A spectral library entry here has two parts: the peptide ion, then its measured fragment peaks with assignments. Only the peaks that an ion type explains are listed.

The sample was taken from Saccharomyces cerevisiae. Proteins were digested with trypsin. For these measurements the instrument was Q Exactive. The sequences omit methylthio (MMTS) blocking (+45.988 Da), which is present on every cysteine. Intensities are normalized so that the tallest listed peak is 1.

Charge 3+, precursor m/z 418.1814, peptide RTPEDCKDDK
88.040 0.121 <immonium D>
112.087 0.048 <immonium R-NH3>
129.102 1.000 <y1-H2O>
130.086 0.497 <y1-NH3>
147.112 0.689 <y1>
244.128 0.046 <y2-H2O>
258.157 0.344 <b2>
262.138 0.363 <y2>
327.632 0.180 <y5(2+)>
377.165 0.300 <y3>
393.123 0.053 <internal-DCK>
484.253 0.213 <b4>
496.201 0.167 <b8(2+)>
599.277 0.664 <b5>
654.252 0.044 <y5>
748.272 0.046 <b6>
Estimated confidence: 99%